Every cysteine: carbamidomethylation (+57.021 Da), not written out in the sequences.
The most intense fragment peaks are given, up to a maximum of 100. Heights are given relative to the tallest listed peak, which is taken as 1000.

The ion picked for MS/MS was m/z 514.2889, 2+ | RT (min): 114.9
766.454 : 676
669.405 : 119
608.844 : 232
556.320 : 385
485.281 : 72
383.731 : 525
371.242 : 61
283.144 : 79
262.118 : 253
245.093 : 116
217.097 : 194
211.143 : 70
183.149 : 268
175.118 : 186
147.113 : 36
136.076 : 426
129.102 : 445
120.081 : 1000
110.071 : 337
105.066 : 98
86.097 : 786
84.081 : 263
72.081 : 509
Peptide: FNPLANPVR - firm, 99%
Modifications: none
Monoisotopic mass: 1026.5611 Da
Precursor error: +2.1 ppm
Intensity explained: 70%
From protein: Penicillin-binding protein 1A (mrcA, Q88CU6)
Residues: 210-218
Taxon: Pseudomonas putida
Precursor neutral mass: 1026.563 Da
Annotation:
* 72.081 = immonium V
* 86.097 = immonium L/I
* 120.081 = immonium F
* 175.118 = y1
* 183.149 = int(PL-CO)
* 211.143 = int(PL)
* 245.093 = b2-NH3
* 262.118 = b2
* 371.242 = y3
* 383.731 = y7++
* 485.281 = y4
* 556.320 = y5
* 669.405 = y6
* 766.454 = y7

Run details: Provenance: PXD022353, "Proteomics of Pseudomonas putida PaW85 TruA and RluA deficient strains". The sample analysed here came from Pseudomonas putida KT2440. Recorded for this sample: strain: PaW85 (KT2440 isogenic); material: whole cells; genotype: truA deletion; medium: M9 glucose + casamino acids; time: mid-log phase. Proteins were subjected to digestion with trypsin. Mass spectrometer: LTQ Orbitrap XL.